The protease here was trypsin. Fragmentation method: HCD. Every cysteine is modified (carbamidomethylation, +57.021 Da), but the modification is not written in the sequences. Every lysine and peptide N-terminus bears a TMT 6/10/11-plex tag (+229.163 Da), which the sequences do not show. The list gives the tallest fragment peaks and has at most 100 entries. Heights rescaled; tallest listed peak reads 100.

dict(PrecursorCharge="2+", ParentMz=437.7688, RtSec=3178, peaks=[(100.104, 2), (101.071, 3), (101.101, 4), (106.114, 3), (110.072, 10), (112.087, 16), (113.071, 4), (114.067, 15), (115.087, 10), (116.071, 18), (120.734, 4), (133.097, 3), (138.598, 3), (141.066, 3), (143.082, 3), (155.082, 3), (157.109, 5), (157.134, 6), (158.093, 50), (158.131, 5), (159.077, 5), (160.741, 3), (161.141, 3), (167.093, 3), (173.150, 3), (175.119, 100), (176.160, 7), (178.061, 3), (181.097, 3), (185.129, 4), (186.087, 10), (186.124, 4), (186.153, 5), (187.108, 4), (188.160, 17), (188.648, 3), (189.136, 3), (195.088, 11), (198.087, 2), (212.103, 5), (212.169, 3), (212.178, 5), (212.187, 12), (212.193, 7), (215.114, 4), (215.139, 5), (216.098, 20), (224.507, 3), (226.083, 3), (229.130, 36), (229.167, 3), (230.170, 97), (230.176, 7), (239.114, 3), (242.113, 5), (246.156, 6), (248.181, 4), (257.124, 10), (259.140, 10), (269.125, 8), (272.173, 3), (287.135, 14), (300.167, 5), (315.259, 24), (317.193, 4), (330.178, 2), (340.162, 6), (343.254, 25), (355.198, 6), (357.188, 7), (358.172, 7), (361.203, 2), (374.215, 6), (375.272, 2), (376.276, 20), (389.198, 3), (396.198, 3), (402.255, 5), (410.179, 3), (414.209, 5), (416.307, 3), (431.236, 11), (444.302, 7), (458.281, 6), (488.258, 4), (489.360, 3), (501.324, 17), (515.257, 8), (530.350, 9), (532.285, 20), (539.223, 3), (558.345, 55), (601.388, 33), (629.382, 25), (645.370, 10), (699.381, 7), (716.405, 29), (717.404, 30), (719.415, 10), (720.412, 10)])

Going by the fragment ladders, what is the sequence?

For precursor m/z 437.7688 and charge 2+: neutral mass 873.523 Da.

Reading the y ions from the C-terminus, with water plus a proton (19.018) as the start:
y1 175.119: +156.101 = R
y2 246.156: +71.037 = A
y3 317.193: +71.037 = A
y4 374.215: +57.022 = G
y5 431.236: +57.021 = G
y6 532.285: +101.049 = T
Taking the last y ion from MH+ leaves 342.25 = L/I with the terminal +229.16

The b ions, taken from the N-terminus, build up from a proton (1.007):
b1 343.254: +342.247 = L/I with the terminal +229.16
b2 444.302: +101.048 = T
b3 501.324: +57.022 = G
b4 558.345: +57.021 = G
b5 629.382: +71.037 = A
What remains between the final b ion and the whole peptide (MH+, less water)? 227.14 = possibly A + R, or L/I + N, or Q + V

Calculated mass 873.524 Da; matched peptide LTGGAAR. The ladders do not distinguish L from I.

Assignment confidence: 0.99
Ions assigned: 175.119 y1; 230.170 intact tag; 558.345 b4; 158.093 y1-NH3; 229.130 y2-NH3; 601.388 a5; 343.254 b1; 629.382 b5; 315.259 a1; 532.285 y6; 216.098 int(TGG); 501.324 b3; 112.087 imm(R-NH3); 287.135 int(TGGA); 431.236 y5; 186.087 int(GGA); 257.124 int(GGAA); 530.350 a4; 515.257 y6-NH3; 357.188 y4-NH3; 444.302 b2; 246.156 y2; 374.215 y4; 414.209 y5-NH3; 300.167 y3-NH3; 157.109 y1-H2O; 317.193 y3; 416.307 a2; 198.087 int(TGG-H2O)